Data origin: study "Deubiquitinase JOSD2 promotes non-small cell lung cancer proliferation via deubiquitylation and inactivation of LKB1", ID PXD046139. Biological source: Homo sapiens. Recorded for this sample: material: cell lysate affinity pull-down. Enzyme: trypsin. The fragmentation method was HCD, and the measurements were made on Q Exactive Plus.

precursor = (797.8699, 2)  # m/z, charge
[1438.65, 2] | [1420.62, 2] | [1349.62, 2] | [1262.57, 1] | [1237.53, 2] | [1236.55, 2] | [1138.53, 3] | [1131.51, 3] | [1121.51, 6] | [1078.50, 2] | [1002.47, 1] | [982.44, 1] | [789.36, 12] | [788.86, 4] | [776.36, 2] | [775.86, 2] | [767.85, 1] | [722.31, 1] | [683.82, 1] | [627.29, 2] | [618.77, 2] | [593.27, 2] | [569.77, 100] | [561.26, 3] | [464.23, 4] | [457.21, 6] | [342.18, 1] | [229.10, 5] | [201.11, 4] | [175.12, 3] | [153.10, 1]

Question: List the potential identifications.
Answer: PMLDPYREEMTGR
P(correct): 0.99

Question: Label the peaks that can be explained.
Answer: y1 = 175.12, a2 = 201.11, b2 = 229.10, b3 = 342.18, b4 = 457.21, y4 = 464.23, y9-NH3^2+ = 561.26, y9^2+ = 569.77, y5 = 593.27, y10-NH3^2+ = 618.77, y10^2+ = 627.29, y11^2+ = 683.82, y6 = 722.31, parent-H2O^2+ = 788.86, parent-NH3^2+ = 789.36, b8 = 1002.47, y9-NH3 = 1121.51, b9 = 1131.51, y9 = 1138.53, y11-NH3 = 1349.62, b12 = 1420.62